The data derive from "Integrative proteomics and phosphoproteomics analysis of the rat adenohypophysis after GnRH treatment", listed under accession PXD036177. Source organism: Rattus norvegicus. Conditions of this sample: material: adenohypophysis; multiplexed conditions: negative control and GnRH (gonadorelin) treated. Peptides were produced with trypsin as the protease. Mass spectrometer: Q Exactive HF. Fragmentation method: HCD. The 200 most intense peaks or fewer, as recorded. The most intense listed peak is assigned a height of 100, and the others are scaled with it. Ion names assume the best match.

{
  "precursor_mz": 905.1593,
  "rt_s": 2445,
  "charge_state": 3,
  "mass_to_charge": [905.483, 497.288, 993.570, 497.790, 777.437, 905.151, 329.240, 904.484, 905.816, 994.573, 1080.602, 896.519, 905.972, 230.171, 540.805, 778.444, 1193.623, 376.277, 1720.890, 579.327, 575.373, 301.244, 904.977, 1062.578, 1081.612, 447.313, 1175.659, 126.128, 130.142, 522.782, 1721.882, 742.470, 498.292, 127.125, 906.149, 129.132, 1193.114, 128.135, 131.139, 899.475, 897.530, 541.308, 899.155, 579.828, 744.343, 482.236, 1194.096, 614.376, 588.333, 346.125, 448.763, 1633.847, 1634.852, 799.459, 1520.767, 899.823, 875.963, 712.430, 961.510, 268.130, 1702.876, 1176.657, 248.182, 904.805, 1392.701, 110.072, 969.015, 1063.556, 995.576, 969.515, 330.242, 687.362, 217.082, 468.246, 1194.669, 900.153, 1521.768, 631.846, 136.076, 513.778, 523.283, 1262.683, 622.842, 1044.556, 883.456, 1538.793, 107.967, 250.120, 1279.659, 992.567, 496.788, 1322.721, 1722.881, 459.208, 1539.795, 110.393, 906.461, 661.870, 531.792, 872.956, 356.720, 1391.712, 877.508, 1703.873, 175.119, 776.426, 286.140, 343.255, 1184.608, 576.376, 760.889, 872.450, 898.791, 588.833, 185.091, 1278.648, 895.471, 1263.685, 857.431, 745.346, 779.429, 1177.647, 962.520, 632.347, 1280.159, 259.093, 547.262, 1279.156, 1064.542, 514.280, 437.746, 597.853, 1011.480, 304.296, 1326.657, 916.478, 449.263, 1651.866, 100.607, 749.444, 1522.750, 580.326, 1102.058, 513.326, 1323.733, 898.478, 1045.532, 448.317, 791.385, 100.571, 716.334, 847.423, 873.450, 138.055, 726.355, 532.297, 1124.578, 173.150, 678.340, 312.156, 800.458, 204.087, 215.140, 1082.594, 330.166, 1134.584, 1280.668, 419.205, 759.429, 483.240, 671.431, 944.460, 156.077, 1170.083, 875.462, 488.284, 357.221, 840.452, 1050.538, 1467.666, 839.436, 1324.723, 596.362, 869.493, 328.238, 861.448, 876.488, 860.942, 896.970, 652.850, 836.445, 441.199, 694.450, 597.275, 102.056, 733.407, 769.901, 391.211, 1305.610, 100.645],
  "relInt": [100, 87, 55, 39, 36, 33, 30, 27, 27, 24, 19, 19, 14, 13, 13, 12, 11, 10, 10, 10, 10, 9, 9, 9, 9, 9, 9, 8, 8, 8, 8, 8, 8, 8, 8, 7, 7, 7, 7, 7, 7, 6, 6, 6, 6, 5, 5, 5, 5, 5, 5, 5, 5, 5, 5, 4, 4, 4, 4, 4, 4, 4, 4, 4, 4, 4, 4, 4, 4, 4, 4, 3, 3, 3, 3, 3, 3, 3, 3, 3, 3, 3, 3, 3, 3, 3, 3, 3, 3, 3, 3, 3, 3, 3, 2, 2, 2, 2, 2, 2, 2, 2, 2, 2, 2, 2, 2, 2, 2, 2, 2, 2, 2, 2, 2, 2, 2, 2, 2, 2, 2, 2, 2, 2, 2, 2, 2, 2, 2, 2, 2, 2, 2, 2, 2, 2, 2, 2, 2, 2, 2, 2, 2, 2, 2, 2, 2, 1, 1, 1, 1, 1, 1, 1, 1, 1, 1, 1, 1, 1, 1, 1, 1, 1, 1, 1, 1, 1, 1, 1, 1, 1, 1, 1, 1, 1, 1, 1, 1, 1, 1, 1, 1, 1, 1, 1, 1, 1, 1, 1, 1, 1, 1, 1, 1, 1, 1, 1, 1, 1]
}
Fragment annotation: [(102.056, "Imm-E"), (110.072, "Imm-H"), (126.128, "reporter"), (127.125, "reporter"), (128.135, "reporter"), (129.132, "reporter"), (130.142, "reporter"), (131.139, "reporter"), (136.076, "Imm-Y"), (185.091, "int(PS)"), (215.140, "int(TL)"), (217.082, "int(SE)"), (230.171, "tag ion"), (259.093, "int(EE)"), (268.130, "int(PST-18)"), (286.140, "int(PST)"), (301.244, "a1"), (312.156, "int(LSE-18)"), (329.240, "b1"), (330.166, "int(LSE)"), (330.242, "b1 iso1"), (346.125, "int(SEE)"), (356.720, "y4^2"), (357.221, "y4^2 iso1"), (376.277, "y1"), (419.205, "int(PPSH)"), (447.313, "y2"), (448.317, "y2 iso1"), (448.763, "y6^2"), (449.263, "y6^2 iso1"), (459.208, "int(LSEE)"), (488.284, "y7-18^2"), (497.288, "y7^2"), (497.790, "y7^2 iso1"), (498.292, "y7^2 iso2"), (513.326, "b3"), (540.805, "y8^2"), (541.308, "y8^2 iso1"), (547.262, "int(PPSHQ)"), (575.373, "y3"), (576.376, "y3 iso1"), (596.362, "b4-18"), (614.376, "b4"), (661.870, "y10^2"), (712.430, "y4"), (749.444, "a5"), (759.429, "b5-18"), (769.901, "y12^2"), (777.437, "b5"), (778.444, "b5 iso1"), (799.459, "y5"), (800.458, "y5 iso1"), (896.519, "y6"), (897.530, "y6 iso1"), (899.155, "prec-18^3"), (899.475, "prec-17^3"), (905.151, "prec^3"), (905.483, "prec^3 iso1"), (905.816, "prec^3 iso2"), (906.149, "prec^3 iso3"), (961.510, "b7"), (962.520, "b7 iso1"), (969.015, "y16^2"), (969.515, "y16^2 iso1"), (993.570, "y7"), (994.573, "y7 iso1"), (995.576, "y7 iso2"), (1044.556, "b8-18"), (1050.538, "y17^2"), (1062.578, "b8"), (1080.602, "y8"), (1081.612, "y8 iso1"), (1175.659, "b9"), (1176.657, "b9 iso1"), (1184.608, "y20-17^2"), (1193.114, "y20^2"), (1193.623, "y20^2 iso1"), (1262.683, "b10"), (1263.685, "b10 iso1"), (1322.721, "y10"), (1323.733, "y10 iso1"), (1520.767, "b12"), (1521.768, "b12 iso1"), (1538.793, "y12"), (1539.795, "y12 iso1"), (1633.847, "b13"), (1634.852, "b13 iso1"), (1702.876, "b14-18"), (1703.873, "b14-18 iso1"), (1720.890, "b14"), (1721.882, "b14 iso1"), (1722.881, "b14 iso2")]
Likeliest peptide: (tmt)-VPSTYPSTLSEELSPPSHQAK(tmt)
Assignment confidence: 99%
Alternatives: none found
Modified residues: a TMT 6/10/11-plex tag on the N-terminus and a TMT 6/10/11-plex tag on K21
Molecular formula: C115[13C]8H195N27[15N]2O39
Backbone bonds with an ion: 18 of 20
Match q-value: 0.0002
From protein: Nuclear mitotic apparatus protein 1 (Numa1, F1LW91)
Protein positions: 154-174
Organism: Rattus norvegicus